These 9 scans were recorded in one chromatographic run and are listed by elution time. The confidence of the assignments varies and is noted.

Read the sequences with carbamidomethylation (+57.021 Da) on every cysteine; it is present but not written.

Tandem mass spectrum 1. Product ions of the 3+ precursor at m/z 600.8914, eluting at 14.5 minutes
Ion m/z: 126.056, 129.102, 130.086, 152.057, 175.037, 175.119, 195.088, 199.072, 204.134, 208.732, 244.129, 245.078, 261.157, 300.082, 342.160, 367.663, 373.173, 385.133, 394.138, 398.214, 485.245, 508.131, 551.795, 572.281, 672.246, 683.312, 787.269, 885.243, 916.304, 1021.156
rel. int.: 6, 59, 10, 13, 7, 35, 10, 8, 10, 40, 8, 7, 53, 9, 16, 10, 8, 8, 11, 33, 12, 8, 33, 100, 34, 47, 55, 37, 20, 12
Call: KDEDS(+79.97)DDESQSSHGGK
Match confidence: 98%
Modified residues: phosphorylation on S5; Calculated monoisotopic mass: 1799.6483 Da; Mass error: +2.3 ppm; Order not shown by the fragments: K1-D2, D4-D7, E8-Q10, G15-K16
Assigned peaks:
572.281: y6
129.102: y1-H2O
787.269: b7-H3PO4
261.157: y3
683.312: y7-NH3
885.243: b7
672.246: b6-H3PO4
398.214: y4
916.304: b8-H3PO4
342.160: y7-NH3 2+
485.245: y5
394.138: b7-H3PO4 2+
195.088: internal HG
130.086: y1-NH3
204.134: y2
373.173: b3
244.129: b2
245.078: internal DE

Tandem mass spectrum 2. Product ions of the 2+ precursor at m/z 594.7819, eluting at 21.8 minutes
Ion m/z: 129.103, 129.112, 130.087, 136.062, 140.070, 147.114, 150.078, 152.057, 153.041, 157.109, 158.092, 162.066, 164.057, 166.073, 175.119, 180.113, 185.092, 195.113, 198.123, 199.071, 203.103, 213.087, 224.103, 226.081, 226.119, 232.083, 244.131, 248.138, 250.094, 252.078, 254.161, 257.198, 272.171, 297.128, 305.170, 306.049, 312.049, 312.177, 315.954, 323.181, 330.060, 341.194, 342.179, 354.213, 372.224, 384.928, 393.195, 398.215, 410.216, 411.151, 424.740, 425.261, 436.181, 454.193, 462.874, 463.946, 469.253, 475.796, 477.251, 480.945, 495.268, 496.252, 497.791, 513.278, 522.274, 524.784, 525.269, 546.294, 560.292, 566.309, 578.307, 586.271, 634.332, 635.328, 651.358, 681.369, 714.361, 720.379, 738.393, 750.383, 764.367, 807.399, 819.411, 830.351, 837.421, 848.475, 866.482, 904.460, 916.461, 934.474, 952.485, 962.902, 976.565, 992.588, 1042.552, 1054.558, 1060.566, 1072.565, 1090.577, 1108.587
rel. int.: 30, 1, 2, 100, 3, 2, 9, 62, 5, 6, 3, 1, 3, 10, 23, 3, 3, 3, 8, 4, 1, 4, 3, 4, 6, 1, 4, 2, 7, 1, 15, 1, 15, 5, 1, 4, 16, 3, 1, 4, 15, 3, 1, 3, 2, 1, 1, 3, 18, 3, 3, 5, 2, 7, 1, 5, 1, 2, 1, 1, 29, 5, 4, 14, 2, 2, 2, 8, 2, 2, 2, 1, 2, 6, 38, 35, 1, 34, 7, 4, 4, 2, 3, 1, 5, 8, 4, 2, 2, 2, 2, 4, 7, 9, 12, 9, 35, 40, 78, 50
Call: RPSS(+79.97)PAPGPSR
Match confidence: 95%
Modified residues: phosphorylation on S4; Calculated monoisotopic mass: 1187.5448 Da; Mass error: +3.7 ppm; Order not shown by the fragments: R1-P2, P5-A6, P7-G8, P9-S10
Assigned peaks:
681.369: y7
495.268: y5-H2O
175.119: y1
410.216: b4-H3PO4
254.161: b2
513.278: y5
157.109: y1-H2O
837.421: y9-H3PO4
496.252: y5-NH3
323.181: b3-H2O
398.215: y4-H2O
341.194: b3
158.092: y1-NH3
916.461: b10-H3PO4
934.474: y10-H3PO4
578.307: b6-H3PO4
566.309: y6-H2O
248.138: y5-H2O 2+
129.112: a1
342.179: y3-NH3
586.271: precursor-NH3 2+
830.351: b8

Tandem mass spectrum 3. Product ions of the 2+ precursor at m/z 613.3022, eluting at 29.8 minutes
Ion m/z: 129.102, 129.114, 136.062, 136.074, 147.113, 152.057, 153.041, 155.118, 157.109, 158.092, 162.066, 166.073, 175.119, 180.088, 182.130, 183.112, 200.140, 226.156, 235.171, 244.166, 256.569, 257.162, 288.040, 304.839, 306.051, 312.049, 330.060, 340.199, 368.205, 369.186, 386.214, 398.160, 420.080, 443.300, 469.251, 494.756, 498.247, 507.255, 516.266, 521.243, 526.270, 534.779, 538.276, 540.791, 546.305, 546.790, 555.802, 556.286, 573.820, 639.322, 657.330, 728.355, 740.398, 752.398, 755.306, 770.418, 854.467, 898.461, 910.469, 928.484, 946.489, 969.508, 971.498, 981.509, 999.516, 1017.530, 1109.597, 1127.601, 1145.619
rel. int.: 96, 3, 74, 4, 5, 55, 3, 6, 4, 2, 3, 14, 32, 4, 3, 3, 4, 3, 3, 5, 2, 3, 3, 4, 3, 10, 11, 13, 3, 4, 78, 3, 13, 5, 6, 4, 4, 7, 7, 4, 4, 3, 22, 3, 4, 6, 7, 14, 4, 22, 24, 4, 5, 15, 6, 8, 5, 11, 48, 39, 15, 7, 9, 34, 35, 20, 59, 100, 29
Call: KAGTITST(+79.97)PNR
Match confidence: 95%
Modified residues: phosphorylation on T8; Calculated monoisotopic mass: 1224.5864 Da; Mass error: +2.8 ppm; Order not shown by the fragments: K1-A2, T4-I5, T6-T8, P9-N10
Assigned peaks:
386.214: y3
928.484: y9-H3PO4
999.516: y10-H3PO4
175.119: y1
657.330: y6-H3PO4
556.286: y5-H3PO4
340.199: b4-H2O
770.418: y7-H3PO4
469.251: y4-H3PO4
755.306: y6
157.109: y1-H2O
369.186: y3-NH3
200.140: b2
257.162: b3
182.130: b2-H2O
129.114: immonium R
183.112: b2-NH3
368.205: y3-H2O
158.092: y1-NH3

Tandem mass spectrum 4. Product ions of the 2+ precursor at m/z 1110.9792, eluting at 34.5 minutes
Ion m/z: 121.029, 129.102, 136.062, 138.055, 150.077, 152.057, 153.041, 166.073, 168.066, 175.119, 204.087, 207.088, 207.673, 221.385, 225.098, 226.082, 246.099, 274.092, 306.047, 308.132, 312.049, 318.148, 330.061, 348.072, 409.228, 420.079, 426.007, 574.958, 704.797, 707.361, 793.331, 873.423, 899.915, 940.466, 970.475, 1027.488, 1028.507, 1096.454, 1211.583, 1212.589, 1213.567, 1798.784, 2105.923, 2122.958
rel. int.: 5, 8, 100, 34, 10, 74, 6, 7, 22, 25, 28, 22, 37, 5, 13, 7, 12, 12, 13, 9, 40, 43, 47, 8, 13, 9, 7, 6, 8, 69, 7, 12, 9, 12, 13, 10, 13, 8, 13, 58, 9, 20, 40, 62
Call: HSTPSNSSNPSGPPS(+79.97)PNSPHR
Match confidence: 90%
Modified residues: phosphorylation on S15; Calculated monoisotopic mass: 2219.9345 Da; Mass error: +4.2 ppm; Order not shown by the fragments: H1-S2, T3-P4, S5-S11, G12-S15, P16-S18, P19-H20
Assigned peaks:
707.361: y6
175.119: y1
207.088: b2-H2O
1798.784: y17
970.475: y9-H3PO4
1211.583: y12-H3PO4
225.098: b2
409.228: y3
873.423: y8-H3PO4
1027.488: y10-H3PO4
308.132: b3-H2O
1096.454: b11

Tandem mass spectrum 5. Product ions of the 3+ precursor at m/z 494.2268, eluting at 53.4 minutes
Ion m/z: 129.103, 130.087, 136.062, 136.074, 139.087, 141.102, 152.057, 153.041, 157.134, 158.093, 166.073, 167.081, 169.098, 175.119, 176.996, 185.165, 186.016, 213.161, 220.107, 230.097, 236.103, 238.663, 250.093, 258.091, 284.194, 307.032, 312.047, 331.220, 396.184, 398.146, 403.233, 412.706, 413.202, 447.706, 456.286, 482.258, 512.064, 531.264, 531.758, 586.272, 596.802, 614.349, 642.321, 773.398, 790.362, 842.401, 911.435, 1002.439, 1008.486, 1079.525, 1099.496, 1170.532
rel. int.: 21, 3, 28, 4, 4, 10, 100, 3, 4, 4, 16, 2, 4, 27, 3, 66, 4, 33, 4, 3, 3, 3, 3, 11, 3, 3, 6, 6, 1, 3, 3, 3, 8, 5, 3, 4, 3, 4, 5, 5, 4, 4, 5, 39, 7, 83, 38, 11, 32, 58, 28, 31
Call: VLAPCS(+79.97)PSEERR
Match confidence: 95%
Modified residues: phosphorylation on S6; Calculated monoisotopic mass: 1479.6541 Da; Mass error: +3.0 ppm; Order not shown by the fragments: V1-L2, P4-S6, P7-E10
Assigned peaks:
842.401: y7-H3PO4
185.165: a2
773.398: y6
213.161: b2
1170.532: y10-H3PO4
1099.496: y9-H3PO4
175.119: y1
1002.439: y8-H3PO4
258.091: internal PC
141.102: internal AP-CO
331.220: y2
642.321: y11-H3PO4 2+
158.093: y1-NH3
169.098: internal AP
230.097: internal PC-CO
284.194: b3

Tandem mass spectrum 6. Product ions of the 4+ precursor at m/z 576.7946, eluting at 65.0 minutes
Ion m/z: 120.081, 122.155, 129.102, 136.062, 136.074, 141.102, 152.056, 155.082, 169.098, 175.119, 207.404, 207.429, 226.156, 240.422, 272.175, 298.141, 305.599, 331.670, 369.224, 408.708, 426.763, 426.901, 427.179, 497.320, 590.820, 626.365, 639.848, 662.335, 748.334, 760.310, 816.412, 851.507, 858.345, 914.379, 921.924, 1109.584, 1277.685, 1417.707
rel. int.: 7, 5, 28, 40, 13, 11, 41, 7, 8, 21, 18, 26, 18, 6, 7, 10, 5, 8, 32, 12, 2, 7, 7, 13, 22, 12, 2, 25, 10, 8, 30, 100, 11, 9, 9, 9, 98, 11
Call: IHRAS(+79.97)DPGLPAEEPKEKPPR
Match confidence: 99%
Modified residues: phosphorylation on S5; Calculated monoisotopic mass: 2303.1423 Da; Mass error: +3.0 ppm; Order not shown by the fragments: I1-D6, P7-G8, P14-K15
Assigned peaks:
851.507: y7
1277.685: y11
369.224: y3
816.412: b8-H3PO4
662.335: b6-H3PO4
590.820: y10 2+
175.119: y1
226.156: internal PK
497.320: y4
408.708: b8-H3PO4 2+
626.365: y5
141.102: internal PA-CO
298.141: internal PAE
1109.584: y9
914.379: b8
760.310: b6
169.098: internal PA
331.670: b6-H3PO4 2+
155.082: internal PG
427.179: internal PAEE
272.175: y2

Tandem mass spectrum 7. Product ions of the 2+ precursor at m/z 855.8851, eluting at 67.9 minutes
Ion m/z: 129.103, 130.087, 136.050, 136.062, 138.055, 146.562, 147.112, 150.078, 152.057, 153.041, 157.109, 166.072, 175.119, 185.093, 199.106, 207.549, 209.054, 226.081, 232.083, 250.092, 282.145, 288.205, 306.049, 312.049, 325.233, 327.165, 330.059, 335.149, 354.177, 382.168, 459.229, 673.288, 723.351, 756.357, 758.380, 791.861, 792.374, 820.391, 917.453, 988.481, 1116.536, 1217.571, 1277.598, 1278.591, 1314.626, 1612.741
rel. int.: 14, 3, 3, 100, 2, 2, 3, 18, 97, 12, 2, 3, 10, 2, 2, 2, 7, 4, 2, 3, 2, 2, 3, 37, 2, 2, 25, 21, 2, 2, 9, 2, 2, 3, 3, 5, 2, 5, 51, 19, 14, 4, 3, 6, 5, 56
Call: NTT(+79.97)PTGAAPPAGMTSTR
Match confidence: 60%
Not ruled out: NT(+79.97)TPTGAAPPAGMTSTR 40%
Assigned peaks (best match):
917.453: y9
988.481: y10
1116.536: y12
175.119: y1
459.229: y9 2+
820.391: y8
1314.626: y14
1217.571: y13
327.165: internal PTGA
723.351: y7

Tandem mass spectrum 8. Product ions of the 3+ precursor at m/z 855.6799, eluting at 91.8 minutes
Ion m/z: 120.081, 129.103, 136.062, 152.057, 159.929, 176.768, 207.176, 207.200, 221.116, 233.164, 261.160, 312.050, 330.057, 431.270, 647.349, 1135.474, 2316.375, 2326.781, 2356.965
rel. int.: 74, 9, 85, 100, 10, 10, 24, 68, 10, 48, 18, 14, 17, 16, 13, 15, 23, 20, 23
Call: FLESAAADVS(+79.97)DEDEDEDTDGRAK
Match confidence: 30%
Not ruled out: FLES(+79.97)AAADVSDEDEDEDTDGRAK 25%; something else 45%
Assigned peaks (best match):
120.081: immonium F
233.164: a2
261.160: b2
431.270: y4
1135.474: y10
647.349: y6
129.103: y1-H2O

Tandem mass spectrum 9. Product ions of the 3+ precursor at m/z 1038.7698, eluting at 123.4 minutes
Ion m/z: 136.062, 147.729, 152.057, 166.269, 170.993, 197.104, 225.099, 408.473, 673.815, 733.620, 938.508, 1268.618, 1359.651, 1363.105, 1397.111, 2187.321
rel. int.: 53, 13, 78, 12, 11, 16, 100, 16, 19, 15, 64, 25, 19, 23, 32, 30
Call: SHS(+79.97)ANDSEEFFREDDSGADLHNATNLR
Match confidence: 35%
Not ruled out: SHSANDS(+79.97)EEFFREDDSGADLHNATNLR 20%; something else 45%
Assigned peaks (best match):
225.099: b2
938.508: y8
1268.618: y12
197.104: a2

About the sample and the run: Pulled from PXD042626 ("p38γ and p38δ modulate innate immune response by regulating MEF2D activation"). The sample originates from Mus musculus. The study asks which substrates the alternative p38 kinases p38γ and p38δ phosphorylate in LPS-stimulated macrophages, using mice expressing kinase-inactive p38γ and lacking p38δ (KIKO), double knockout mice and wild type. Peritoneal macrophages, unstimulated or LPS-stimulated, were compared by phosphoproteomics in triplicate. Peptides were generated by digestion with trypsin. For these measurements the instrument was Q Exactive HF.